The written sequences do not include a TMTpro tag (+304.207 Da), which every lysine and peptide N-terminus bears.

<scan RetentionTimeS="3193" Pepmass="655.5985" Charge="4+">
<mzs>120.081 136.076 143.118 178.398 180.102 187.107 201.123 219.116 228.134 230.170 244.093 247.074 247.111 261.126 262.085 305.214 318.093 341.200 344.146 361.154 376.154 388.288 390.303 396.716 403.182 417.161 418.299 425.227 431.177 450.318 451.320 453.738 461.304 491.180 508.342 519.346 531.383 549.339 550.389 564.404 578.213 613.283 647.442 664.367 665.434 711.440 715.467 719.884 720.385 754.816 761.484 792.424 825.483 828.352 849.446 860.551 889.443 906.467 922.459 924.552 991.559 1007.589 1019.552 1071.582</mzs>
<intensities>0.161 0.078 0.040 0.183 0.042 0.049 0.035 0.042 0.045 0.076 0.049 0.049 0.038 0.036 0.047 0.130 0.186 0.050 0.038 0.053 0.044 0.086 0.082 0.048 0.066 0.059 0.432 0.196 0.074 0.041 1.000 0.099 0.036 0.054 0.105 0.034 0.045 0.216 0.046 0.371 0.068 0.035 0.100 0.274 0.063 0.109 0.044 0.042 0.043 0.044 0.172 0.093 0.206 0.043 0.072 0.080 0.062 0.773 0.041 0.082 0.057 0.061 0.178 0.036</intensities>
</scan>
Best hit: IMDQGGLVSDDIM(ox)VNM(ox)IK
Reliability: 99%
Backbone bonds with an ion: 13 of 17
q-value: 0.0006
Organism: Saccharomyces cerevisiae
Order not fixed by the main ion series: V8-I12
Peak labels: 187.107 is int VS; 219.116 is int M(ox)V-CO; 228.134 is int GGL; 244.093 is int DQ; 247.074 is int MD; 247.111 is int M(ox)V; 261.126 is int IM(ox); 262.085 is int NM(ox); 305.214 is cleaved tag; 318.093 is int SDD; 344.146 is int DDI; 361.154 is int M(ox)VN; 376.154 is int DIM(ox); 390.303 is a1; 417.161 is int VSDD; 418.299 is b1; 431.177 is int SDDI; 451.320 is y1; 491.180 is int DDIM(ox); 549.339 is b2; 564.404 is y2; 647.442 is y3-CH4SO; 664.367 is b3; 711.440 is y3; 761.484 is y4-CH4SO; 792.424 is b4; 825.483 is y4; 849.446 is b5; 860.551 is y5-CH4SO; 889.443 is b6-NH3; 906.467 is b6; 924.552 is y5; 991.559 is a7; 1007.589 is y6-CH4SO; 1019.552 is b7; 1071.582 is y6

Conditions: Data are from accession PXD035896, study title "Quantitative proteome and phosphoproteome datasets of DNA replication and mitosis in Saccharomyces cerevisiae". Taxonomy: Saccharomyces cerevisiae. Recorded for this sample: strain: W303; material: cells; genotype: wild type; medium: YEPD (yeast extract, peptone, glucose); method: TMT isobaric labelling. The digestion used trypsin. MS/MS fragmentation: HCD.